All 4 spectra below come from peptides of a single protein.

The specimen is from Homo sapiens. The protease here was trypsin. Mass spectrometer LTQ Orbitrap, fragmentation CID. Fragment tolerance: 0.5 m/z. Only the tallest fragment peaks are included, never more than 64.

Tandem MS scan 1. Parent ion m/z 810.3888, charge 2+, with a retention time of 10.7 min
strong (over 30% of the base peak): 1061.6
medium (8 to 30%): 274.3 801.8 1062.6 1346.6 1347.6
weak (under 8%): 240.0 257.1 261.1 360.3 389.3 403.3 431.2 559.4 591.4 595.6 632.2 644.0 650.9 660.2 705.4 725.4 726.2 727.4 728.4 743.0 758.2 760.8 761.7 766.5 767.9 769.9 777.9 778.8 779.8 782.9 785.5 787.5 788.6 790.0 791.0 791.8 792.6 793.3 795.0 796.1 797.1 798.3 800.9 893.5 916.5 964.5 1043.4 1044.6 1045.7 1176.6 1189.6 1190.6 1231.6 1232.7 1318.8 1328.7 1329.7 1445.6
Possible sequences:
* VAMEKPASTNSDDVR, probability 0.99
Fragment matches: y3 at 389.3; y6 at 705.4; y8 at 893.5; y9 at 964.5; y10 at 1061.6; y11 at 1189.6; y11²⁺ at 595.6; y13²⁺ at 725.4; y14²⁺ at 760.8; b4 at 431.2; b5 at 559.4; b12 at 1231.6; b13 at 1346.6; y7-H2O at 788.6; y10-H2O at 1043.4; y2 or a3 at 274.3; parent-H2O²⁺ at 801.8; y10 13C at 1062.6; y11 13C at 1190.6; b12 13C at 1232.7; b13 13C at 1347.6

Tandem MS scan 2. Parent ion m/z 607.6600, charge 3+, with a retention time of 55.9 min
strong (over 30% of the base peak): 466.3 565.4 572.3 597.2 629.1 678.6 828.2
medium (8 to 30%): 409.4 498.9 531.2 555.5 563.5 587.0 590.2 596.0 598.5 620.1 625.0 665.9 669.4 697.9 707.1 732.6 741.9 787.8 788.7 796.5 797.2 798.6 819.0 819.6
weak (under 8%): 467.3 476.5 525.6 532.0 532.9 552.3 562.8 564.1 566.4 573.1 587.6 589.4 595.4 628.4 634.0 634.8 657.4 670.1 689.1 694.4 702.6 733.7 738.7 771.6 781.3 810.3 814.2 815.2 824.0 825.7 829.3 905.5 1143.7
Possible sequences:
* RDGLLPENTFIVGYAR, probability 0.99
Fragment matches: y3 at 409.4; y4 at 466.3; y5 at 565.4; y7 at 825.7; y11²⁺ at 634.0; b5 at 555.5; b9²⁺ at 498.9; b10 at 1143.7; b10²⁺ at 572.3; b11²⁺ at 629.1; b13²⁺ at 707.1; b14²⁺ at 788.7; y11-H2O²⁺ at 625.0; b10-H2O²⁺ at 563.5; b11-H2O²⁺ at 620.1; y6 or b12²⁺ at 678.6; y4 13C at 467.3; y5 13C at 566.4

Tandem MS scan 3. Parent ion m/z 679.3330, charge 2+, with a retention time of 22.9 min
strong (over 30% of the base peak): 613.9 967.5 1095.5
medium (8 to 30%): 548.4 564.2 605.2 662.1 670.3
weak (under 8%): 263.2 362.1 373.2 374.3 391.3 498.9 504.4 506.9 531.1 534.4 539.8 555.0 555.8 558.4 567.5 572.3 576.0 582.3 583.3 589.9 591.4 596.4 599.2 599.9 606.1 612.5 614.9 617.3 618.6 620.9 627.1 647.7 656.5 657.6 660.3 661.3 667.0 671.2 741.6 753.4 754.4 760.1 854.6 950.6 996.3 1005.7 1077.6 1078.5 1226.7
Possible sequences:
* DVM(ox)QNHLLQML, probability 0.99
Fragment matches: y2 at 263.2; y3 at 391.3; y9²⁺ at 572.3; b8 at 967.5; b9 at 1095.5; b9²⁺ at 548.4; b10²⁺ at 613.9; y3-H2O at 373.2; b10-NH3²⁺ or b10-H2O²⁺ at 605.2; parent-H2O²⁺ at 670.3

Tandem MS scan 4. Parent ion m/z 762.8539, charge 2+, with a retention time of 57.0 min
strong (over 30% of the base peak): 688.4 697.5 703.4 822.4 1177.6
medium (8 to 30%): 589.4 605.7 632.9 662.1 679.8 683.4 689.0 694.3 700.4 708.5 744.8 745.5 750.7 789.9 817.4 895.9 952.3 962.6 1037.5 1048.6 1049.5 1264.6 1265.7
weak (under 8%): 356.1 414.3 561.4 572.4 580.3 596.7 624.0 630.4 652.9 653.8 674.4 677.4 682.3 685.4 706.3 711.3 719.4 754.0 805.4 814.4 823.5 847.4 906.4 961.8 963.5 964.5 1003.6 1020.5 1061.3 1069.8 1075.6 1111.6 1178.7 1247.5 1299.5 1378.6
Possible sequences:
* KPGMFFNPEESEL, probability 0.99
Fragment matches: y6 at 703.4; y7 at 817.4; y9 at 1111.6; y11 at 1299.5; b4 at 414.3; b5 at 561.4; b6 at 708.5; b7 at 822.4; b9 at 1048.6; b10 at 1177.6; b10²⁺ at 589.4; b11 at 1264.6; b11²⁺ at 632.9; b12²⁺ at 697.5; y6-H2O at 685.4; y12-H2O at 1378.6; b7-NH3 at 805.4; b11-NH3 at 1247.5; b12-H2O²⁺ at 688.4; a9 at 1020.5; parent-H2O²⁺ at 754.0; b7 13C at 823.5; b10 13C at 1178.7; b11 13C at 1265.7

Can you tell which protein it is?
Glucose-6-phosphate 1-dehydrogenase (G6PD, P11413).

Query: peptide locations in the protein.
RDGLLPENTFIVGYAR (57-72), DVMQNHLLQML (258-268), VAMEKPASTNSDDVR (271-285), KPGMFFNPEESEL (408-420).

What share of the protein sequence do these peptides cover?
Covered residues: 55/515 (11%).